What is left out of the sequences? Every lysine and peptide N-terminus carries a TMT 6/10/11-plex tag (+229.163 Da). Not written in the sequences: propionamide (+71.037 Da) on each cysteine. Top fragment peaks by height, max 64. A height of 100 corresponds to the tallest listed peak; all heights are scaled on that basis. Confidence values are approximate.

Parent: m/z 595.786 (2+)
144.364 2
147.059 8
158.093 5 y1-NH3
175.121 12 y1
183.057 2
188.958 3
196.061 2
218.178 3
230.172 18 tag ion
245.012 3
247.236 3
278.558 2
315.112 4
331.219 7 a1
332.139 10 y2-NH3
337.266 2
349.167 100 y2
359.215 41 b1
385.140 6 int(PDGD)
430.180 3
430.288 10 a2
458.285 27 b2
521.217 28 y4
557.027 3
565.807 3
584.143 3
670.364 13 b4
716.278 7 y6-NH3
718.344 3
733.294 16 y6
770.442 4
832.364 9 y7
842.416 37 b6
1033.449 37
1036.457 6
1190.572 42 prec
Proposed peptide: EVPDGDCR
Est. probability: 98%
Runners-up: none
Mods: only the fixed ones | Chemical formula: C45[13C]4H80N13[15N]O18S | Intensity explained: 80% | Cleavages seen: 5 of 7 | From protein: Fascin (Fscn1, Q61553) | Location: 83-90 | Precursor neutral mass: 1189.557 Da | Residues whose order the peaks leave open: P3-D4, G5-D6

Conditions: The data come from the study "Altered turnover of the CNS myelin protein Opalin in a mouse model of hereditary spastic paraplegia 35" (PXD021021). Sample species: Mus musculus. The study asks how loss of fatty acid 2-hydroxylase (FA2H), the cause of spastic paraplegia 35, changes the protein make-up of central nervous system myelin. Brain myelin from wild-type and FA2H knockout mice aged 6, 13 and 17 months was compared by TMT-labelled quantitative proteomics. Sample details: material: brain myelin; mixed conditions: wild type and FA2H knockout at 6, 13 and 17 months. The enzyme used for digestion was trypsin. Instrument for these spectra: LTQ Orbitrap Velos. Peaks come from MaxQuant's processed lists, in which most multiply charged fragments are given as 1+.